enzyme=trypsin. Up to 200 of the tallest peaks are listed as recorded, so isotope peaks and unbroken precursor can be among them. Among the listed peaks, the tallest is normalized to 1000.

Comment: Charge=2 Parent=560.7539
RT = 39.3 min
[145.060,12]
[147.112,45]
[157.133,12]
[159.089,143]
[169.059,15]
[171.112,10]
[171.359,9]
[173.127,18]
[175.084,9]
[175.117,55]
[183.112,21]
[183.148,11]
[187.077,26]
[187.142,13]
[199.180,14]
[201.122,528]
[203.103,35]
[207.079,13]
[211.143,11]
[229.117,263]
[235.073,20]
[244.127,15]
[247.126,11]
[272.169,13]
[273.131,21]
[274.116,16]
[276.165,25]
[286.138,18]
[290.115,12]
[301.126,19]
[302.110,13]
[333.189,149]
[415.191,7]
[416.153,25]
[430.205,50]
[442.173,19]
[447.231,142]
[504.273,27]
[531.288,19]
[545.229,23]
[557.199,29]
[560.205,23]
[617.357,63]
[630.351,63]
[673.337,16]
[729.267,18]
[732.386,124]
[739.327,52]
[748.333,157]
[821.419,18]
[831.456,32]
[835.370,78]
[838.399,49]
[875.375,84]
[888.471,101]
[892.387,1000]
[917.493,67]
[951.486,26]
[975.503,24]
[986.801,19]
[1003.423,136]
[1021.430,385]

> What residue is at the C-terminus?
Lysine (K)

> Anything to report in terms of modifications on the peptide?
No.

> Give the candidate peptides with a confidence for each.
VEGSWDNWK (confidence 0.99)

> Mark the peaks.
- 145.06: internal-GS
- 147.11: y1
- 159.09: immonium W
- 201.12: a2
- 229.12: b2
- 273.13: internal-NW-CO
- 274.12: internal-SW
- 286.14: b3
- 301.13: internal-NW
- 302.11: internal-WD
- 333.19: y2
- 416.15: internal-WDN
- 430.21: y3-NH3
- 447.23: y3
- 545.23: y4-NH3
- 748.33: y5
- 835.37: y6
- 892.39: y7
- 1003.42: y8-H2O
- 1021.43: y8

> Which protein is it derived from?
SNF1-related protein kinase regulatory subunit beta-2 (KINB2, Q9SCY5), residues 117 to 125; the same sequence is also encoded elsewhere (other genes: 2).

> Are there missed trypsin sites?
Zero missed sites.

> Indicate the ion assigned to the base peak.
Identity of m/z 892.387: y7 - the last 7 residues (GSWDNWK), charge 1+.